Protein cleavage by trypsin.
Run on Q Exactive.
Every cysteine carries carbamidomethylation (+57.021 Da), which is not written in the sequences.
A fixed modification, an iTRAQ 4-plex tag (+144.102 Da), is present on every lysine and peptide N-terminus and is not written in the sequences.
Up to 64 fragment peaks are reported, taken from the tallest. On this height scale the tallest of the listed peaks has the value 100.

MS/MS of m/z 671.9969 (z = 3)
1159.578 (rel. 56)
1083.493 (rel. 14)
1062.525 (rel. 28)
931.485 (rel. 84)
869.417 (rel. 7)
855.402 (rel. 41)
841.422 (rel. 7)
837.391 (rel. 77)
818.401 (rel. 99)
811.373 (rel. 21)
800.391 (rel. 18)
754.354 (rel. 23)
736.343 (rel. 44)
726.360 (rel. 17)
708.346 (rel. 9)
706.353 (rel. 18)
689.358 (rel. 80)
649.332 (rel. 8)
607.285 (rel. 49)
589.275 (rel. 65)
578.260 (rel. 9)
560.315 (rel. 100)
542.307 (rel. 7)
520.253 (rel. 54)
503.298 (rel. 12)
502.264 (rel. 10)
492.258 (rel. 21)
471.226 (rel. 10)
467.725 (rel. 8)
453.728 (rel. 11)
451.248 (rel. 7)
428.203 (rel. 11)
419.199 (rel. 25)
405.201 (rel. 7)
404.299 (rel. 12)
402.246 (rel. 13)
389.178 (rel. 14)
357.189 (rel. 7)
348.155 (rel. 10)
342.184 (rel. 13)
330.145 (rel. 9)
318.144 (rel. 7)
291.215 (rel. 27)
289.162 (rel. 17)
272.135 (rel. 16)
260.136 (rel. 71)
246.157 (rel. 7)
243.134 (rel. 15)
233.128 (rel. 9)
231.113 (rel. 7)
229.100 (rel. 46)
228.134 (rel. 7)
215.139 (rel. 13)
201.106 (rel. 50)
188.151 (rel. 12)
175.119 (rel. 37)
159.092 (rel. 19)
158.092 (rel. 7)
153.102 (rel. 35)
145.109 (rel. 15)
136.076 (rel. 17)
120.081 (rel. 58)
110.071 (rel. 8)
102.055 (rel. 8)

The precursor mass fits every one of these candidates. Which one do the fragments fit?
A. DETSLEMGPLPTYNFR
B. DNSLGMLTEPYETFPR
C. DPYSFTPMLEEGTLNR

Answer: C
Matched b and y ions stand at 3 for A, 3 for B and 17 for C.

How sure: very high
Assigned peaks:
560.32 → y(5)
818.40 → y(7)
931.49 → y(8)
689.36 → y(6)
837.39 → b(6)-H2O
260.14 → b(1)
589.28 → b(4)-H2O
120.08 → imm F
1159.58 → y(10)
520.25 → b(3)
201.11 → internal PM-CO
607.29 → b(4)
229.10 → internal PM
736.34 → b(5)-H2O
855.40 → b(6)
175.12 → y(1)
1062.53 → y(9)
754.35 → b(5)
492.26 → a(3)
800.39 → y(7)-H2O
136.08 → imm Y
726.36 → a(5)
289.16 → y(2)
272.14 → y(2)-NH3
243.13 → internal LE
145.11 → cleaved tag
1083.49 → b(8)
215.14 → internal TL
402.25 → y(3)
342.18 → internal PML
503.30 → y(4)
348.16 → internal PYS
471.23 → internal PMLE
330.15 → internal PYS-H2O
102.06 → imm E
158.09 → y(1)-NH3
542.31 → y(5)-H2O
357.19 → b(2)
228.13 → internal LN
869.42 → y(15)-NH3 2+